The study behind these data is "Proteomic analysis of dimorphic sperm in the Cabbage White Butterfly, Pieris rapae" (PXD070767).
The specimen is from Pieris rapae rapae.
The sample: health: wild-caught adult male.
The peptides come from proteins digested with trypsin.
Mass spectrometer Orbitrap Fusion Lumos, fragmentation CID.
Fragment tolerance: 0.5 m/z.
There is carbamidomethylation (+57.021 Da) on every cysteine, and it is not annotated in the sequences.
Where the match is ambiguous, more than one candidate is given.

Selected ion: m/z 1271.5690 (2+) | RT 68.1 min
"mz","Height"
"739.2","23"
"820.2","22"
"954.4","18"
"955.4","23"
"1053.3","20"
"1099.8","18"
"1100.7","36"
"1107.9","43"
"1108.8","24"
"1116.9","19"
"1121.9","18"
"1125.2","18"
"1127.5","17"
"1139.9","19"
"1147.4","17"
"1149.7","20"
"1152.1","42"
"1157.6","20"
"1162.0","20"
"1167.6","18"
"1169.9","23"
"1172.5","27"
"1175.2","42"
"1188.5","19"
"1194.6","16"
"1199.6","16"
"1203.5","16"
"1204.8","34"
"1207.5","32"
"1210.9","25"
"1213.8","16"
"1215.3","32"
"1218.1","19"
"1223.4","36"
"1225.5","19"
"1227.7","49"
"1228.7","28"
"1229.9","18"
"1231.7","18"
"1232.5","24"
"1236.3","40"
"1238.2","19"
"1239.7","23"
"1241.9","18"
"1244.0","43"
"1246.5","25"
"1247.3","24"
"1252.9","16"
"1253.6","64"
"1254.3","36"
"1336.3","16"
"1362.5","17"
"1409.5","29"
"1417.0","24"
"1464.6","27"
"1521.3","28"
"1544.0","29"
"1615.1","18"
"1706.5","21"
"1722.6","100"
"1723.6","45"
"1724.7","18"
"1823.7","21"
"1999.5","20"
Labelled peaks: y6 (739.2); b7 (820.2); y8 (954.4); y18(2+) (1107.9); y19(2+) (1157.6); y20(2+) (1207.5); y11 (1409.5); y14 (1722.6); y14+i (1723.6); y15 (1823.7)
Call: EVVYNNTPTDEYYSQFNTTTR - highly likely, 90%
PTMs: none
Error: -2.4 ppm
Matched intensity: 21%
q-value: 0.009
From protein: RIB43A-like with coiled-coils protein 2 (PIBRA_LOCUS11119, A0A9P0TTQ4)
Measured neutral mass: 2541.123 Da
Residues whose order the peaks leave open: Y4-N6, P8-D10, E11-Y13, S14-Q15, F16-R21